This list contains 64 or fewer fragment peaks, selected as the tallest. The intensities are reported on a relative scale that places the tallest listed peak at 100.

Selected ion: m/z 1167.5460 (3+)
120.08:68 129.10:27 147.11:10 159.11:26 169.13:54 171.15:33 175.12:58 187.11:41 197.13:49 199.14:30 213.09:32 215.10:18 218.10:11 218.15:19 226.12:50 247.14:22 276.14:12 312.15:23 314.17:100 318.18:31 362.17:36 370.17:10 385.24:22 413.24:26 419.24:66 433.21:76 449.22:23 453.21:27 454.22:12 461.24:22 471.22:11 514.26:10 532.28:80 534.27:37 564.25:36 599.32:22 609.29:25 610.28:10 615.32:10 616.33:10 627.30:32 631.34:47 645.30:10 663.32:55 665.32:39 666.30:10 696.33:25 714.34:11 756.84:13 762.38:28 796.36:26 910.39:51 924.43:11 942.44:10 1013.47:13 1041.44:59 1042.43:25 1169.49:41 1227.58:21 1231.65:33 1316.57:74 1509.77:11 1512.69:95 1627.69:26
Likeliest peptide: VVDVFAMPQSGTGVSVEAVDPVFQMNMMDMLR
Estimated probability: 99%
Modified residues: none
Intensity explained: 72%
Bond coverage: 17 of 31
Taxon: Neurospora crassa
Order not shown by the fragments: F5-A6, P8-S15, V16-V19, P21-V22, M30-L31
Peaks accounted for: 120.08 (immonium F) | 159.11 (internal VS-CO) | 169.13 (internal PV-CO) | 171.15 (a2) | 175.12 (y1) | 187.11 (internal VS) | 197.13 (internal PV) | 199.14 (b2) | 213.09 (internal DP) | 215.10 (internal VD) | 226.12 (internal PQ) | 247.14 (internal VF) | 276.14 (internal FQ) | 312.15 (internal VDP) | 314.17 (b3) | 318.18 (internal VFA) | 362.17 (internal DVF) | 370.17 (internal PQSG) | 385.24 (a4) | 413.24 (b4) | 419.24 (y3) | 433.21 (internal DVFA) | 449.22 (internal VFAM) | 461.24 (internal VDVF) | 471.22 (internal PQSGT) | 534.27 (y4) | 631.34 (b6) | 665.32 (y5) | 756.84 (y12++) | 762.38 (b7) | 796.36 (y6) | 910.39 (y7) | 1013.47 (y17++) | 1041.44 (y8) | 1169.49 (y9) | 1316.57 (y10) | 1512.69 (y12) | 1627.69 (y13)

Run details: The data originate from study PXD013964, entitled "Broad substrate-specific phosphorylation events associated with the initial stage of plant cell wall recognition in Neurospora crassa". The sample derives from Neurospora crassa. The sample: strain: FGSC 2489; genotype: wild type; medium: Vogel's salts, pre-grown on 2% sucrose; treatment: glucomannodextrins; dose: 2 mM; time: 2 minute. Cleaved with trypsin. The spectra were recorded on Q Exactive.